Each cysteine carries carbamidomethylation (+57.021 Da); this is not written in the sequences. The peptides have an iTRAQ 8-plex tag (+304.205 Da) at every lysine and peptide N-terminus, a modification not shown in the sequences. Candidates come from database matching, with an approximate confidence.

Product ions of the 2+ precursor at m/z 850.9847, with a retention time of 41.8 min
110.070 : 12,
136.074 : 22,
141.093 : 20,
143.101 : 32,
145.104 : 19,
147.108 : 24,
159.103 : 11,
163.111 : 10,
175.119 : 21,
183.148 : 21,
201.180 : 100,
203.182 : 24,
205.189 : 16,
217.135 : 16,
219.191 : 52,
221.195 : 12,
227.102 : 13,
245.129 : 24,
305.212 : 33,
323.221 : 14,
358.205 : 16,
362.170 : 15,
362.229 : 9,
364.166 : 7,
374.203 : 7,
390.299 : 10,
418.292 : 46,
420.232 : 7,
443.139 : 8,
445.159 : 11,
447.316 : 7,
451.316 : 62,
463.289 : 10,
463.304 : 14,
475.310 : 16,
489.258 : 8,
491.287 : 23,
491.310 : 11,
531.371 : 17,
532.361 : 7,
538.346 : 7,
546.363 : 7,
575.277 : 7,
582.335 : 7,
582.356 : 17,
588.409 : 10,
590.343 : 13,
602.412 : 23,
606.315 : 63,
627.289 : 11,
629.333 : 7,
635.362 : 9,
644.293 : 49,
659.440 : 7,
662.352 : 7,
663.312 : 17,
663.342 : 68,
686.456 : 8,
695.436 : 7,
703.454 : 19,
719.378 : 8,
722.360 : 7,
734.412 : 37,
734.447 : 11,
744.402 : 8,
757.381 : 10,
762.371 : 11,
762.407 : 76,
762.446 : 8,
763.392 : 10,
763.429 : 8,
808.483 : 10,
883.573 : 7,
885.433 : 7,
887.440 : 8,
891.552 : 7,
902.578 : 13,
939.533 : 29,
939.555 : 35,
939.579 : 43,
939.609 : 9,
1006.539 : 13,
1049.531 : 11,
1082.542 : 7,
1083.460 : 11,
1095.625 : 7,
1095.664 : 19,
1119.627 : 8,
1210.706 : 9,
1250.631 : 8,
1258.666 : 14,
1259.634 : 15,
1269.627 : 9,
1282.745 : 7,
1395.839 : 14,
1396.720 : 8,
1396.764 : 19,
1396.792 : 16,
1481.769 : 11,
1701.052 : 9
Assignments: 451.316 (y_1), 582.356 (y_2), 695.436 (y_3), 939.555 (y_5), 1095.664 (y_7), 491.287 (b_1), 606.315 (b_2), 663.342 (b_3), 762.407 (b_4), 1006.539 (b_6), 1119.627 (b_7), 1250.631 (b_8), 744.402 (b_4-H2O), 463.304 (a_1), 734.412 (a_4), 305.212 (intact tag)
Proposed peptides:
1) WDGVPFLMK (99%)
Mods: only the fixed ones
Mass error: -1.9 ppm
Share of listed intensity explained: 28%
Bond coverage: 7 of 8
Precursor neutral mass: 1699.955 Da
Residues whose order the peaks leave open: P5-F6

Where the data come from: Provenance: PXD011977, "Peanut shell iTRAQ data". Organism of origin: Arachis hypogaea. Sample details: run type: fraction series; material: shell; extract: high-pH reversed-phase peptide fraction; itraq channels: mixed treatment conditions. Peptides were produced with trypsin as the protease. MS/MS acquired on TripleTOF 5600.